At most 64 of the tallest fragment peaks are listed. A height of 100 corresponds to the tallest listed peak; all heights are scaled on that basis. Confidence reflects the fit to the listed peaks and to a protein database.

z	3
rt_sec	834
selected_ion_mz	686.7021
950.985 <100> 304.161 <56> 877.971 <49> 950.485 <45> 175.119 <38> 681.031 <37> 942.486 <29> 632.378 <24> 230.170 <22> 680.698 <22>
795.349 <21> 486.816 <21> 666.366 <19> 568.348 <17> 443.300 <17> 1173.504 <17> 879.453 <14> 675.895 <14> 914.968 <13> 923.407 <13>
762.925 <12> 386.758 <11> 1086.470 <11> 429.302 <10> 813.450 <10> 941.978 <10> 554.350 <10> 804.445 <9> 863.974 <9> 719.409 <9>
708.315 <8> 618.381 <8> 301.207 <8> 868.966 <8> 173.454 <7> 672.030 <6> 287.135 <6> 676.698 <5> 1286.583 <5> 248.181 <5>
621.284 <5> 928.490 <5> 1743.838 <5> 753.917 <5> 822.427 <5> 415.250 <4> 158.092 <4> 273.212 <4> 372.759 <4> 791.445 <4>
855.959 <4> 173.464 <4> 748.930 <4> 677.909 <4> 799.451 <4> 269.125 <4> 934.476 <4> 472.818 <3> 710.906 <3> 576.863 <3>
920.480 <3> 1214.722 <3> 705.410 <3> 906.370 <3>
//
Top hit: [TMT6plex]-ANK[TMT6plex]ISYQSSSTEER
Estimated probability: 99%
Elemental formula: C81[13C]8H146N22[15N]2O31
Precursor error: +2.4 ppm
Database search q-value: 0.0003
Protein: Semenogelin-1 (SEMG1, P04279)
Measured neutral mass: 2057.084 Da
Stretches of unproven order: none
Peaks accounted for: y2 304.16 | b12++ 877.97 | y1 175.12 | parent-NH3+++ 681.03 | b13++ 942.49 | b7++ 632.38 | whole tag 230.17 | parent-H2O+++ 680.70 | y7 795.35 | b5++ 486.82 | b6++ 568.35 | b4++ 443.30 | y10 1173.50 | y13++ 879.45 | b8++ 675.90 | y8 923.41 | b10++ 762.93 | b3++ 386.76 | y9 1086.47 | b11++ 813.45 | b11-H2O++ 804.45 | b9++ 719.41 | y6 708.32 | b1 301.21 | b12-H2O++ 868.97 | y2-NH3 287.14 | y11 1286.58 | y5 621.28 | b10-H2O++ 753.92 | y12++ 822.43 | b2 415.25 | y1-NH3 158.09 | a1 273.21

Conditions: Sampled organism(s): Homo sapiens. Recorded for this sample: material: sperm from semen; clinical group: normal. The sample was digested using trypsin. Instrument = Orbitrap Fusion; fragmentation = HCD.